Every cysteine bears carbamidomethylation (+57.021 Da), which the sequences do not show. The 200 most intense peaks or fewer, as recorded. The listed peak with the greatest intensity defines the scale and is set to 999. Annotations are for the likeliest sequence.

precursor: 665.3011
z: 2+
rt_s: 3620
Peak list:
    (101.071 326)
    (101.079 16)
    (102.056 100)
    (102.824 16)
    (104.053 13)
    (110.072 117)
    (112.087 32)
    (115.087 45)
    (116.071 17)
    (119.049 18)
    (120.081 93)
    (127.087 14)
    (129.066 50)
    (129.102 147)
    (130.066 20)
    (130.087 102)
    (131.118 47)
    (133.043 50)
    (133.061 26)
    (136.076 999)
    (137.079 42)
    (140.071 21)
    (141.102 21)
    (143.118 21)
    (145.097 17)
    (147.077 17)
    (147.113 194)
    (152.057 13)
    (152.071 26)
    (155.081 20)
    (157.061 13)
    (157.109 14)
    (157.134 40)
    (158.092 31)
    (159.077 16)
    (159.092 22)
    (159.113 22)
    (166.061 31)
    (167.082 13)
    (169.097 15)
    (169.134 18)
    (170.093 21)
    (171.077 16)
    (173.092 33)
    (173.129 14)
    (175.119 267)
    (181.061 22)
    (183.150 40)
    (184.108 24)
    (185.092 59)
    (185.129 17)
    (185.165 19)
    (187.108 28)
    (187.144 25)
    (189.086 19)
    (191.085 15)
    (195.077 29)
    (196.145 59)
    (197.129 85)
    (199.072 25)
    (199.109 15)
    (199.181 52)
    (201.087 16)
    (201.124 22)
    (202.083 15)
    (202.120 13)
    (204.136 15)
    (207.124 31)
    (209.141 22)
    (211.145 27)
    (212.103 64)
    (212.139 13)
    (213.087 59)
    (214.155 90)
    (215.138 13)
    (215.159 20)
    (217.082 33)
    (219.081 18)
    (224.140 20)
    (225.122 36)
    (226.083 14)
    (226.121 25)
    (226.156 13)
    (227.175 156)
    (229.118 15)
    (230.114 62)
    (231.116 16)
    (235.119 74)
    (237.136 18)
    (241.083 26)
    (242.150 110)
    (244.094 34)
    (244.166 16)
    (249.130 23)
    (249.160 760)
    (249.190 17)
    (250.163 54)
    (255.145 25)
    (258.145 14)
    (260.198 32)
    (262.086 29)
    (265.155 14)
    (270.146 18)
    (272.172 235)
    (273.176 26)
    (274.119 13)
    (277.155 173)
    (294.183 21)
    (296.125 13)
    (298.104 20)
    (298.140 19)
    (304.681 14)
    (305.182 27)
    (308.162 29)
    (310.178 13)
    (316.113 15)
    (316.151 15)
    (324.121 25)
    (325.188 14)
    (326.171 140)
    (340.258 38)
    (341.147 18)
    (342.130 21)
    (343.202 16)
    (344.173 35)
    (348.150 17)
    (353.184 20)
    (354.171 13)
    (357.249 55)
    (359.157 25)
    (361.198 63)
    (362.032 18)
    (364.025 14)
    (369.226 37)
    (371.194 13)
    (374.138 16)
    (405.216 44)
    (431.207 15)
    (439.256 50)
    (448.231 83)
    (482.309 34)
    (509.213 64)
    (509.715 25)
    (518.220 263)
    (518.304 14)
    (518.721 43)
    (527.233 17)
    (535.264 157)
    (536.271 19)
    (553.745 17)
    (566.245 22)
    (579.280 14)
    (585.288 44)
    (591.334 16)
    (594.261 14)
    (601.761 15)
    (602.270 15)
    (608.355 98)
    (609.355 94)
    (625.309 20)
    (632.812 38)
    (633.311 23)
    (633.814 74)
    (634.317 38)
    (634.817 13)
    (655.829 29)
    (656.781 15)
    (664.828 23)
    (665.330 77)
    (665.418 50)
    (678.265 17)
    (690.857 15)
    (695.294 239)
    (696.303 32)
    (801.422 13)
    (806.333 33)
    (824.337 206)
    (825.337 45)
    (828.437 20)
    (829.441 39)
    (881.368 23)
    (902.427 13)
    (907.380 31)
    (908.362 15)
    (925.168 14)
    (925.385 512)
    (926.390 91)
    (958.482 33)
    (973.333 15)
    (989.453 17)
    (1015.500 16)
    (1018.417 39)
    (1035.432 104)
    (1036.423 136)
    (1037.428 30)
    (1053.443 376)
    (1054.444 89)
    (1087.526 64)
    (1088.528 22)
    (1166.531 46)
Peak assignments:
m/z 175.119: y1
m/z 361.198: y2
m/z 448.231: y3
m/z 535.264: y4
m/z 695.294: y5
m/z 348.150: y5^2
m/z 824.337: y6
m/z 925.385: y7
m/z 1053.443: y8
m/z 1166.531: y9
m/z 277.155: b2
m/z 405.216: b3
m/z 157.109: y1-H2O
m/z 158.092: y1-NH3
m/z 344.173: y2-NH3
m/z 431.207: y3-NH3
m/z 678.265: y5-NH3
m/z 806.333: y6-H2O
m/z 907.380: y7-H2O
m/z 908.362: y7-NH3
m/z 1035.432: y8-H2O
m/z 1036.423: y8-NH3
m/z 518.220: y8-H2O^2
m/z 249.160: a2
m/z 656.781: parent-NH3^2
m/z 202.120: QT-CO internal
m/z 212.103: QT-H2O internal
m/z 214.155: LQ-CO internal
m/z 230.114: QT internal
m/z 242.150: LQ internal
m/z 274.119: SW internal
m/z 341.147: QTE-H2O internal
m/z 359.157: QTE internal
m/z 101.071: imm(Q)
m/z 102.056: imm(E)
m/z 112.087: imm(R-NH3)
m/z 133.043: imm(C(cam))
m/z 136.076: imm(Y)
m/z 159.092: imm(W)
m/z 137.079: imm(Y) 13C
m/z 215.159: LQ-CO internal 13C
m/z 231.116: QT internal 13C
m/z 250.163: a2 13C
m/z 518.721: y8-H2O^2 13C
m/z 536.271: y4 13C
m/z 696.303: y5 13C
m/z 825.337: y6 13C
m/z 926.390: y7 13C
m/z 1037.428: y8-NH3 13C
m/z 1054.444: y8 13C
Plausible peptides: {"YLQTECSSWR": "99%"}
Formula: C57H84N16O19S
Calculated monoisotopic mass: 1328.5819 Da

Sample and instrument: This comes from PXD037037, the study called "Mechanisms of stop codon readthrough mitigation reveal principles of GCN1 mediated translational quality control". The study covers Caenorhabditis elegans and Homo sapiens. The protease used was trypsin. MS2 spectra: HCD, acquired on Q Exactive HF.